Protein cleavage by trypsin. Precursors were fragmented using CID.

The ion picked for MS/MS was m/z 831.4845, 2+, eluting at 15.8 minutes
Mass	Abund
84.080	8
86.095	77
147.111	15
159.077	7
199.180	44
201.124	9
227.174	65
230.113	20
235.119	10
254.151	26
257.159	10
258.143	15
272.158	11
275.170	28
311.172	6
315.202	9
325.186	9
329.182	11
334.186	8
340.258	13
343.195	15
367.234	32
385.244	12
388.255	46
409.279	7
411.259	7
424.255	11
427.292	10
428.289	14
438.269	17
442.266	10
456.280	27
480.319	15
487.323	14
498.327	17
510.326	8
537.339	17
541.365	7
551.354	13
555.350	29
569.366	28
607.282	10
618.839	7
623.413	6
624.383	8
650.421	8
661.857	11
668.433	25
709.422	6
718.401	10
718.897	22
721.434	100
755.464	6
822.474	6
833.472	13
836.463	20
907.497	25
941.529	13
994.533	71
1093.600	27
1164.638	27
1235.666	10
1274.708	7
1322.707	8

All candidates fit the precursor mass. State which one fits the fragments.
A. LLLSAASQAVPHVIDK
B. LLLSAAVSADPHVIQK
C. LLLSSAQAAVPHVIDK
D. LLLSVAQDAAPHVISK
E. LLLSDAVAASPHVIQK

Choice B (LLLSAAVSADPHVIQK).

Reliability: 0.99
Fragment annotation: 84.080 [imm(K-17)], 86.095 [imm(L/I)], 147.111 [y1], 159.077 [internal SA], 199.180 [a2], 201.124 [internal LS], 227.174 [b2], 230.113 [internal SAA], 235.119 [internal PH], 254.151 [internal LSA-18], 257.159 [y2-18], 258.143 [y2-17], 272.158 [internal LSA], 275.170 [y2], 329.182 [internal SAAV], 334.186 [internal PHV], 340.258 [b3], 343.195 [internal LSAA], 385.244 [internal LLSA], 388.255 [y3], 409.279 [b4-18], 427.292 [b4], 480.319 [b5-18], 487.323 [y4], 498.327 [b5], 551.354 [b6-18], 569.366 [b6], 624.383 [y5], 650.421 [b7-18], 661.857 [y13^2+], 668.433 [b7], 718.401 [y14^2+], 721.434 [y6], 755.464 [b8], 822.474 [prec-18^2+], 836.463 [y7], 907.497 [y8], 941.529 [b10], 994.533 [y9], 1093.600 [y10], 1164.638 [y11], 1235.666 [y12], 1274.708 [b13], 1322.707 [y13]